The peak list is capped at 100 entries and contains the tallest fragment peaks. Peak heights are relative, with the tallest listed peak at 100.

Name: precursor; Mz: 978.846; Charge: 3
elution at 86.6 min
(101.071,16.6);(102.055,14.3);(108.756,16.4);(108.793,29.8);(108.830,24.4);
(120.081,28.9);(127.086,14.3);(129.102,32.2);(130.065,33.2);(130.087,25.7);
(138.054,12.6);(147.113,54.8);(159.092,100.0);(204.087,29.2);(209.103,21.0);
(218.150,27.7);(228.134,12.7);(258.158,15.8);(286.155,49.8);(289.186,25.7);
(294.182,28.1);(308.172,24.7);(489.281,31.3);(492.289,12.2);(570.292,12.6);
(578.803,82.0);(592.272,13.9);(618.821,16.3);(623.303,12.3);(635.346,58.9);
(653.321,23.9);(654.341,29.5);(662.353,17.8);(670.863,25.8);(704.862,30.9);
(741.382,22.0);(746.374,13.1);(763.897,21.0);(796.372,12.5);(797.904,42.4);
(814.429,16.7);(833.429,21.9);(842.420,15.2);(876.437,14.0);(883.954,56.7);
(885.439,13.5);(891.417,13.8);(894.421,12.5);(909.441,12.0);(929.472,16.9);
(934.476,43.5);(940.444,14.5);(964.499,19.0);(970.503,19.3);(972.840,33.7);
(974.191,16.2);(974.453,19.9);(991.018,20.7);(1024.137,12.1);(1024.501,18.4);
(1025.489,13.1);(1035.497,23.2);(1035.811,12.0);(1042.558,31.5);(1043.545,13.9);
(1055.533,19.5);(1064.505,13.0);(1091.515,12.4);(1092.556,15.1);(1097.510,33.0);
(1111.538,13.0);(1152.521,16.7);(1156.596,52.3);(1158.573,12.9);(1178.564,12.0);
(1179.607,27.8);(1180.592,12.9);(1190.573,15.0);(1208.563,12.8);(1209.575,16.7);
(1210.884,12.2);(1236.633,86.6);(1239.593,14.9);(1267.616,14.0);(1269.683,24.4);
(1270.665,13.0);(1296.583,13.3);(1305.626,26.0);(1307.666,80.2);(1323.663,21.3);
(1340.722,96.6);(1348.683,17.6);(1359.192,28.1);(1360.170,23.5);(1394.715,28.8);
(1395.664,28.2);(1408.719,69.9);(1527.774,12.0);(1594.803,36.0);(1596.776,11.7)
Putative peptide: VNERIETSINLAWTAGSN(deam)NTRFGIAAK (confidence 85%); VNERIETSINLAWTAGSNN(deam)TRFGIAAK (confidence 5%)
Modified residues: deamidation on N18
Calculated monoisotopic mass: 2933.4995 Da
Share of listed intensity explained: 55%
Protein match: Non-selective voltage-gated ion channel VDAC3 (Vdac3, Q60931)
Location: 198-224
Neutral mass: 2933.516 Da
Residues the ladder does not order: V1-E6, T7-S8, S17-N18, N19-I24
Peaks accounted for (top candidate): imm. W = 159.092 | b12 = 1340.722 | y12 = 1236.633 | b10++ = 578.803 | y13 = 1307.666 | y14 = 1408.719 | b11++ = 635.346 | y1 = 147.113 | b10 = 1156.596 | y15++ = 797.904 | y15 = 1594.803 | parent-H2O+++ = 972.840 | y1-H2O = 129.102 | b9 = 1042.558 | y9++ = 489.281 | y14++ = 704.862 | y13++ = 654.341 | imm. F = 120.081 | b26++ = 1394.715 | b25++ = 1359.192 | y11 = 1179.607 | y2 = 218.150 | b12++ = 670.863 | y1-NH3 = 130.087 | y3 = 289.186 | b11 = 1269.683 | b6 = 741.382 | y16++ = 833.429 | b24++ = 1323.663 | b13++ = 763.897 | b12-NH3++ = 662.353 | b8 = 929.472 | b14++ = 814.429 | y12++ = 618.821 | internal TR = 258.158 | imm. E = 102.055 | internal IN = 228.134 | b10-NH3++ = 570.292

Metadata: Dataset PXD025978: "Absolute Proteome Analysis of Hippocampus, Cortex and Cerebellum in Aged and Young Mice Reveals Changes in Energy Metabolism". Origin (species): Mus musculus. The sample: strain: C57BL/10J; extract: SDS lysate, MED FASP LysC and trypsin digest. Proteolysis was carried out with trypsin. Acquisition details: instrument Q Exactive HF, fragmentation HCD.